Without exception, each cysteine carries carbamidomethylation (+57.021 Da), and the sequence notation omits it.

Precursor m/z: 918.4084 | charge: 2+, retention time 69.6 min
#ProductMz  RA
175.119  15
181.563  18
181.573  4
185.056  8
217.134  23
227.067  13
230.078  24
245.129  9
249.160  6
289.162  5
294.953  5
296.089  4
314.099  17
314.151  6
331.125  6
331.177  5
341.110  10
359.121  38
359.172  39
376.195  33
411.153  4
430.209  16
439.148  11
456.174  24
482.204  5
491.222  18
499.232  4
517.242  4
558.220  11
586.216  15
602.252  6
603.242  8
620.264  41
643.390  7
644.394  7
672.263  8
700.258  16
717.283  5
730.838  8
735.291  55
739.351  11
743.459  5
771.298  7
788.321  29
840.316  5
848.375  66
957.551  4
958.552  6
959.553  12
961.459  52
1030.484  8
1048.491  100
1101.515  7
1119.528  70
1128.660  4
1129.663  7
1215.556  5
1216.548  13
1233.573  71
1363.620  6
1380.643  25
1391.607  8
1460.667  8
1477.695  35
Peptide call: [Acetyl]-SDNPFNASLLDEDSNR - 99%
Calculated mass: 1834.7969 Da
Mass error: +2.9 ppm
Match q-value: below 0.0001
From protein: Calcium-transporting ATPase 1 (PMR1, P13586)
Location: 2-17
Organism: Saccharomyces cerevisiae
Measured neutral mass: 1834.802 Da
Matched peaks: y1 175.119 | int PF-28 217.134 | b2-18 227.067 | int DN 230.078 | int PF 245.129 | y2 289.162 | a3 331.125 | b3-18 341.110 | b3 359.121 | y3-17 359.172 | y3 376.195 | int PFNA 430.209 | b4-17 439.148 | b4 456.174 | y4 491.222 | int PFNAS 517.242 | b5-17 586.216 | y5-18 602.252 | b5 603.242 | y5 620.264 | b6-17 700.258 | b6 717.283 | y13-17^2 730.838 | y6 735.291 | y13^2 739.351 | b7-17 771.298 | b7 788.321 | y7 848.375 | y8 961.459 | y9-18 1030.484 | y9 1048.491 | b10 1101.515 | y10 1119.528 | y11-18 1215.556 | b11 1216.548 | y11 1233.573 | y12-17 1363.620 | y12 1380.643 | y13-17 1460.667 | y13 1477.695

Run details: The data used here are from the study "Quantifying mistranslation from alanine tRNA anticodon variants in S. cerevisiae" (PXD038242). The sample is from Saccharomyces cerevisiae. Conditions of this sample: material: cells; medium: medium lacking leucine and uracil. The enzyme used for digestion was trypsin. Instrument = Orbitrap Eclipse; fragmentation = HCD.